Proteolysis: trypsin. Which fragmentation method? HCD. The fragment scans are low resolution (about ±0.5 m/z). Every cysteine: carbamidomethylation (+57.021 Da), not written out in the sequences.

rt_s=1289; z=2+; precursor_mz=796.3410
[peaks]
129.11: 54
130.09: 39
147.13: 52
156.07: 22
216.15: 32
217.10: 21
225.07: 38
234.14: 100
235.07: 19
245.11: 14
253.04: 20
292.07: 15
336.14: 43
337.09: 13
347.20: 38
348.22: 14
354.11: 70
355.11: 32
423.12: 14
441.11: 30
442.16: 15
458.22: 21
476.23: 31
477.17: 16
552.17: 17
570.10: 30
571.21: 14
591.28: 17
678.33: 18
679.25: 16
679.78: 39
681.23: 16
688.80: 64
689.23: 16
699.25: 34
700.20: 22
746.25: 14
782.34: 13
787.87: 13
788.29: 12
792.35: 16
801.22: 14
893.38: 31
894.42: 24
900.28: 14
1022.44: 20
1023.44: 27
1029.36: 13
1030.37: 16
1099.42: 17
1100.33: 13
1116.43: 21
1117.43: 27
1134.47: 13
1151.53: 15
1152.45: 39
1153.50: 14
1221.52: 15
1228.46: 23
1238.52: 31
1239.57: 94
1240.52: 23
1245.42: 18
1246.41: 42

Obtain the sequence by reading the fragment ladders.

With a charge of 2+, the precursor at m/z 796.3410 amounts to 1590.667 Da as a neutral molecule.

Here is the y series, read from the C-terminus and starting from water plus a proton (19.018):
y1 147.13: +128.11 = K/Q
y2 234.14: +87.01 = S
y3 347.20: +113.06 = L/I
y4 476.23: +129.03 = E
y5 591.28: +115.05 = D
y6 678.33: +87.05 = S
y7 792.35: +114.02 = N
y8 893.38: +101.03 = T
y9 1022.44: +129.06 = E
y10 1151.53: +129.09 = E
y11 1238.52: +86.99 = S
Remaining mass between the last y ion and MH+: 353.15 = an unassigned stretch

In the b series, reading runs from the N-terminus and begins at a proton (1.007):
b ion 354.11: +353.10 = an unassigned stretch
b ion 441.11: +87.00 = S
b ion 570.10: +128.99 = E
b ion 699.25: +129.15 = E
b ion 1116.43: +417.18 = an unassigned stretch
b ion 1245.42: +128.99 = E
From the end of the b ladder to the whole peptide (MH+, less water): 328.24 = an unassigned stretch

Together the steps give <gap 353.10>SEETNSDELS(K/Q), with each open stretch written as its mass. Any L could be I.

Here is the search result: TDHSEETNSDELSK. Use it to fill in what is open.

TDH weighs 353.134, for the gap of 353.10.
Its calculated mass is 1590.665 Da, and the precursor gives 1590.667.

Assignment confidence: near certain, 99%
Interpreted peaks: y1-H2O+ = 129.11; y1+ = 147.13; y2-H2O+ = 216.15; y2+ = 234.14; b3-H2O+ = 336.14; y3+ = 347.20; b3+ = 354.11; b4-H2O+ = 423.12; b4+ = 441.11; y4-H2O+ = 458.22; y4+ = 476.23; b5-H2O+ = 552.17; b5+ = 570.10; b5+ isotope = 571.21; y5+ = 591.28; y6+ = 678.33; b6-H2O+ = 681.23; y12++ = 688.80; b6+ = 699.25; b7-H2O+ = 782.34; y7+ = 792.35; y8+ = 893.38; y9+ = 1022.44; b10-NH3+ = 1099.42; b10-NH3+ isotope = 1100.33; b10+ = 1116.43; y10-NH3+ = 1134.47; y10+ = 1151.53; y11-NH3+ = 1221.52; b11-NH3+ = 1228.46; y11+ = 1238.52; b11+ = 1245.42